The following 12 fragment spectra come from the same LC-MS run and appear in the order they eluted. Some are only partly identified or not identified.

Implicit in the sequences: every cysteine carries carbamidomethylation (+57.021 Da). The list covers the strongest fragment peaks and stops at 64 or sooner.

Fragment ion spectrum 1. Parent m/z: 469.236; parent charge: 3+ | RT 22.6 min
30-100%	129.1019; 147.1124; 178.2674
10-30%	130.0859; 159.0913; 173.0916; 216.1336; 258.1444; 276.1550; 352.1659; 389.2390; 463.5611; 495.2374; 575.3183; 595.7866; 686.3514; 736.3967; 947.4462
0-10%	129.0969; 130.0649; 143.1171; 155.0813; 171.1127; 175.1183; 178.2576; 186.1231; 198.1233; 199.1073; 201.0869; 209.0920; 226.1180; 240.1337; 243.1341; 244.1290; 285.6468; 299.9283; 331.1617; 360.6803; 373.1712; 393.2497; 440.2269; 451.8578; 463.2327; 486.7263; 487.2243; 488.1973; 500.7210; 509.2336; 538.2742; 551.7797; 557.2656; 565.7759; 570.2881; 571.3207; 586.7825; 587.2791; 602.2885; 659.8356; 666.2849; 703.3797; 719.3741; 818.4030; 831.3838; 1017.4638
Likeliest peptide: SKDKEDQWLEK [0.99]
Modifications: none | Formula: C61H96N16O22 | Monoisotopic mass: 1404.6885 Da | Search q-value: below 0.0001
Fragment matches:
ion	m/z
y1-H2O	129.1019
y1	147.1124
y1-NH3	130.0859
y9++	595.7866
y4	575.3183
y2	276.1550
y3	389.2390
imm(W)	159.0913
y2-H2O	258.1444
precursor-NH3+++	463.5611
y7	947.4462
y5-NH3	686.3514
b6++	352.1659
b2	216.1336
b7	831.3838
y6	818.4030
y10++	659.8356
b8++	509.2336
internal DKED	488.1973
y8++	538.2742
b2-H2O	198.1233
internal DKE	373.1712
y10+++	440.2269
b5-H2O	570.2881
b2-NH3	199.1073
internal KD	244.1290
precursor-H2O+++	463.2327
y5	703.3797
y9-NH3++	587.2791
b8	1017.4638
y9-H2O++	586.7825
b8-NH3++	500.7210
b3	331.1617
b9-NH3++	557.2656
internal LE	243.1341
b9++	565.7759
b5-H2O++	285.6468

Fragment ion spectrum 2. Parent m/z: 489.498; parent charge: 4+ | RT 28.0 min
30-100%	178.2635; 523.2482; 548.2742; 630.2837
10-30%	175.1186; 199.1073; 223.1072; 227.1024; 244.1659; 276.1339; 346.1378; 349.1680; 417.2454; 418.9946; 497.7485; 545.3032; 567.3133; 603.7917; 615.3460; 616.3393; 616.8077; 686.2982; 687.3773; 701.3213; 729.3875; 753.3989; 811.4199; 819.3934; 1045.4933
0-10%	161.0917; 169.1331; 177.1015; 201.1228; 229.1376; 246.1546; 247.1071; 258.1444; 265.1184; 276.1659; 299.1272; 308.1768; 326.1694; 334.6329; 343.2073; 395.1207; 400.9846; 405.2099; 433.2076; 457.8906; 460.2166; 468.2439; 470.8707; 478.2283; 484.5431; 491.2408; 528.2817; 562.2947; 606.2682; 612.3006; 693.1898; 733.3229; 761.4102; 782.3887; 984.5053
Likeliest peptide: EKEVVPEVPEEQGSKDR [0.90]
Modifications: none | Formula: C82H135N23O32 | Monoisotopic mass: 1953.9643 Da | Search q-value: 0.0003
Fragment matches:
ion	m/z
y9++	523.2482
y9+++	349.1680
y1	175.1186
b7	811.4199
y7	819.3934
y9	1045.4933
b5-H2O	567.3133
y5	562.2947
b2	258.1444
internal VPE	326.1694
b4-H2O	468.2439

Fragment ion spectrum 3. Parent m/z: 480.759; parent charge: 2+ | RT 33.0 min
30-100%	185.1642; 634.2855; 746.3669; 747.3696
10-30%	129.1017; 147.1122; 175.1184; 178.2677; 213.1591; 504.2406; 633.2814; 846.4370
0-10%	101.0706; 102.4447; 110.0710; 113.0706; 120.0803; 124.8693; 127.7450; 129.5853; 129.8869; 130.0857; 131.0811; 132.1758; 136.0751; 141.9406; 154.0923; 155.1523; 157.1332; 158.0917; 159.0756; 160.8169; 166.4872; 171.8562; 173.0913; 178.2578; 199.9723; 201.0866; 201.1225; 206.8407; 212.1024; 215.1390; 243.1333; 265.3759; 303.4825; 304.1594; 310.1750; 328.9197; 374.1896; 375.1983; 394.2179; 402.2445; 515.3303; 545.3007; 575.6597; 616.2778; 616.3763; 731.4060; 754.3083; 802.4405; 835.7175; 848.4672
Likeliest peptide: KAKEEAER [0.90]
Modifications: none | Formula: C39H69N13O15 | Monoisotopic mass: 959.5036 Da | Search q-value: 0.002
Fragment matches:
ion	m/z
y5	633.2814
y1	175.1184
y4	504.2406
y3	375.1983
y1-NH3	158.0917
y2	304.1594

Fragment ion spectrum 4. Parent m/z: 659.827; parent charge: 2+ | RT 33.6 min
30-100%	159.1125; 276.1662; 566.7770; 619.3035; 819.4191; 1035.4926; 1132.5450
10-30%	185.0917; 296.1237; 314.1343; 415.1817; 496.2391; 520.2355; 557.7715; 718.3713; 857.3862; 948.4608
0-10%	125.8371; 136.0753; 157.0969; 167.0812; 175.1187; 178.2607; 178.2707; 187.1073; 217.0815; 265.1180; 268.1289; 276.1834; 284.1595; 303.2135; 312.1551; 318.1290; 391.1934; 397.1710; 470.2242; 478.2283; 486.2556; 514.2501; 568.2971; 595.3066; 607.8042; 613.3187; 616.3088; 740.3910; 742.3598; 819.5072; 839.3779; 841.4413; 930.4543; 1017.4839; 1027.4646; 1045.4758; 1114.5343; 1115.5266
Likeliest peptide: SVPSETVVEDTR [0.99]
Modifications: none | Formula: C54H91N15O23 | Monoisotopic mass: 1317.6412 Da | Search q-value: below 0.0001
Fragment matches:
ion	m/z
y10++	566.7770
y10	1132.5450
y2	276.1662
y9	1035.4926
y5	619.3035
a2	159.1125
y7	819.4191
y8	948.4608
y6	718.3713
y10-H2O++	557.7715
y4	520.2355
internal PSE-H2O	296.1237
internal PSET	415.1817
internal PS	185.0917
internal PSE	314.1343
internal PS-CO	157.0969
internal PSETV	514.2501
b2	187.1073
y3	391.1934
internal PSETVV	613.3187
y9-H2O	1017.4839
internal PS-H2O	167.0812
y1	175.1187
y11++	616.3088
y8-H2O	930.4543
y10-NH3	1115.5266
internal SET	318.1290
b3	284.1595
internal SE	217.0815
y10-H2O	1114.5343

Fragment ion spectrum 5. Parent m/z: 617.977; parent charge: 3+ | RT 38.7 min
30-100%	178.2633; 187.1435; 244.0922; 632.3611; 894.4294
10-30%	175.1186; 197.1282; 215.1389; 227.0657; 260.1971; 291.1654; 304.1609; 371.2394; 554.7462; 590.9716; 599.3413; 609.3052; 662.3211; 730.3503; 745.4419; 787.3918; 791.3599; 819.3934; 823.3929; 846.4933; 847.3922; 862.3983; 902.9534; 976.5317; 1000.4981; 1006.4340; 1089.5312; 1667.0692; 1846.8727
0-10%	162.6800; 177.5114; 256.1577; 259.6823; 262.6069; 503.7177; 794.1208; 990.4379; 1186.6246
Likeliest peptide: TIRPM(ox)DM(ox)ETIEASVVK [0.90]
Modifications: oxidation on M5 and oxidation on M7 | Formula: C77H134N20O28S2 | Monoisotopic mass: 1850.9118 Da | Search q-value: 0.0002
Fragment matches:
ion	m/z
y6	632.3611
a2	187.1435
b2	215.1389
y7	745.4419
b3	371.2394
y8	846.4933
b6	730.3503
b8	1006.4340
y14++	819.3934
b2-H2O	197.1282
y14-CH4SO++	787.3918
b8++	503.7177

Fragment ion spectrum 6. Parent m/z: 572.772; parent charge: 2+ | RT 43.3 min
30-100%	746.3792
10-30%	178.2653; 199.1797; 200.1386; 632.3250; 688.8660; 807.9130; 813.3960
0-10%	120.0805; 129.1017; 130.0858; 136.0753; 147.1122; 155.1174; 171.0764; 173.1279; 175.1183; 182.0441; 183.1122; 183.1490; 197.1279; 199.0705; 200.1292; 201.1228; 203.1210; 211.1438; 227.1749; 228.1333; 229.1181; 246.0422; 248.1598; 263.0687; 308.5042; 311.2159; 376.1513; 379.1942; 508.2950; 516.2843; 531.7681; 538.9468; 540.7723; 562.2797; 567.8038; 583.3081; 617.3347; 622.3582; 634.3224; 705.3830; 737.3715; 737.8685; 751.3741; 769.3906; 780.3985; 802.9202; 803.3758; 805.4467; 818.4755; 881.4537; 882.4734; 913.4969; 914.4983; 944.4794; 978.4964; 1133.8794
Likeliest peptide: DM(ox)LM(ox)QFVTK [0.90]
Modifications: oxidation on M2 and oxidation on M4 | Formula: C49H81N11O16S2 | Monoisotopic mass: 1143.5304 Da | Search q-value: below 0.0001
Fragment matches:
ion	m/z
y7	882.4734
b2	263.0687
y2	248.1598
y6	769.3906
y7-CH4SO	818.4755
y1-H2O	129.1017
precursor-CH4SO++	540.7723
y1	147.1122
b2-CH4SO	199.0705
imm(F)	120.0805
y6-H2O	751.3741
y5	622.3582
y1-NH3	130.0858
b3	376.1513
Apparently also in the isolation window: NLDIERPTYTNLNR [z=3] - y1 175.1183, b2 228.1333, y4 516.2843, y5 617.3347, y6 780.3985, y8 978.4964

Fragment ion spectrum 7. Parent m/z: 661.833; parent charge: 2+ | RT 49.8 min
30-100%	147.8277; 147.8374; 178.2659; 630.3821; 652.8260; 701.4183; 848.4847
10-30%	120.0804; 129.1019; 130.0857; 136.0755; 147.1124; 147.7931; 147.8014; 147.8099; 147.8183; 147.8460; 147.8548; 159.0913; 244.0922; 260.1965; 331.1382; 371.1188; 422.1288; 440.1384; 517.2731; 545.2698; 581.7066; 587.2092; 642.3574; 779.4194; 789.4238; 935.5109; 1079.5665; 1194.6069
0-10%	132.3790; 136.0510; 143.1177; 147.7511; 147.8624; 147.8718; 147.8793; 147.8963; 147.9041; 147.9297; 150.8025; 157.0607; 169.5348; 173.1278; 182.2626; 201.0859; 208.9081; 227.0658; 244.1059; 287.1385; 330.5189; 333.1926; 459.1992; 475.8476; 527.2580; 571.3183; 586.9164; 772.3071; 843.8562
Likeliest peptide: QDGSSFALEQLK [0.99]
Modifications: none | Formula: C57H91N15O21 | Monoisotopic mass: 1321.6514 Da | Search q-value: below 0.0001
Fragment matches:
ion	m/z
y6	701.4183
precursor-H2O++	652.8260
y7	848.4847
y5	630.3821
y10	1079.5665
y1-H2O	129.1019
y8	935.5109
imm(F)	120.0804
y2	260.1965
b2	244.0922
y11	1194.6069
y1-NH3	130.0857
y1	147.1124
b4-NH3	371.1188
b2-NH3	227.0658

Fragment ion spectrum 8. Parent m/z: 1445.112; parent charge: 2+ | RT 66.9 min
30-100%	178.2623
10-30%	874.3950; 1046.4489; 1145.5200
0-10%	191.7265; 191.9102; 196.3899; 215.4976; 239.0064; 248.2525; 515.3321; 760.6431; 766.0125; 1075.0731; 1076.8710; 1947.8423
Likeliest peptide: EVYEEEYGSSLEDDVVGDTSGYYQR [0.60]
Fragment matches:
ion	m/z
y9	1046.4489
y10	1145.5200
y7	874.3950
y18	1947.8423

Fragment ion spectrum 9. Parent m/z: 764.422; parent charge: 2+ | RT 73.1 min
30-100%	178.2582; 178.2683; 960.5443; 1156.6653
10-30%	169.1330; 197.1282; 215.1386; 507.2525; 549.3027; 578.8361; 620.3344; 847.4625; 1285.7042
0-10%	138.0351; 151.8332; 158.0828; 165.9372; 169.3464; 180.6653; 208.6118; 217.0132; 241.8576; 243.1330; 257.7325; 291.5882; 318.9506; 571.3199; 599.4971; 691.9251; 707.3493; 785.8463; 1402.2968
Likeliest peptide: EIEPVLNLLTSGSR [0.90]
Modifications: none | Formula: C66H114N18O23 | Monoisotopic mass: 1526.8304 Da | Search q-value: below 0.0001
Fragment matches:
ion	m/z
y11	1156.6653
y9	960.5443
y8	847.4625
a2	215.1386
y11++	578.8361
y5	507.2525
y6	620.3344
y12	1285.7042
b2	243.1330

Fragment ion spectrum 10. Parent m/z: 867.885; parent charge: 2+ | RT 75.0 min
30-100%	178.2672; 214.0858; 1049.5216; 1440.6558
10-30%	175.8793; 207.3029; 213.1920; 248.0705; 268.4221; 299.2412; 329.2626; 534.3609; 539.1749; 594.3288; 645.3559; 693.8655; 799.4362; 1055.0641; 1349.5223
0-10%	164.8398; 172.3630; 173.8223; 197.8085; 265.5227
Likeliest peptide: FM(ox)DEFFEQVEEIR [0.90]
Modifications: oxidation on M2 | Formula: C78H111N17O26S | Monoisotopic mass: 1733.7607 Da | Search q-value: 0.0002
Fragment matches:
ion	m/z
y11	1440.6558
y8	1049.5216
y5	645.3559
b4	539.1749

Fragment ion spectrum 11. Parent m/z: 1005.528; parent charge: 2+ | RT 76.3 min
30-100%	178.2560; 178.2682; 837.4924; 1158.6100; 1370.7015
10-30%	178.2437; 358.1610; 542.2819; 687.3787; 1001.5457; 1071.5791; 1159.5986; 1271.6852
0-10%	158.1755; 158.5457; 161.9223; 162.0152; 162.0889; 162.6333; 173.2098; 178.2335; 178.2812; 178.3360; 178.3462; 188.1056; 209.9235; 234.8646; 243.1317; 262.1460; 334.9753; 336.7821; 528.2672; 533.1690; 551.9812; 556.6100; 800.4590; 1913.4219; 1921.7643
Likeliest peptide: FLEFTTLSAAELPASSAVR [0.90]
Modifications: none | Formula: C91H144N22O29 | Monoisotopic mass: 2009.0470 Da | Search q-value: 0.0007
Fragment matches:
ion	m/z
y12	1158.6100
y7	687.3787
y13	1271.6852
y11	1071.5791
y8	800.4590

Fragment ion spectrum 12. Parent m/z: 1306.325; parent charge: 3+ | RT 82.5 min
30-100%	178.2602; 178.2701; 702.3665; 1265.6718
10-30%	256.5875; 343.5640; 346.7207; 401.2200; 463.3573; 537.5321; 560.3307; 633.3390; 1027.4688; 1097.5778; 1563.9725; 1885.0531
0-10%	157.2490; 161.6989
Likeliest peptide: (pyro)-QKGDTPASSTAPTEAAQIISAAGDTLSVPAPAVQPEESLK [0.60]
Fragment matches:
ion	m/z
y12	1265.6718
y6	702.3665
y10	1097.5778
b11	1027.4688
y12++	633.3390

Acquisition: Recorded for this sample: organism: Papio (baboon). The proteins were cleaved with trypsin. Instrument: Orbitrap Fusion Lumos (fragmentation by HCD).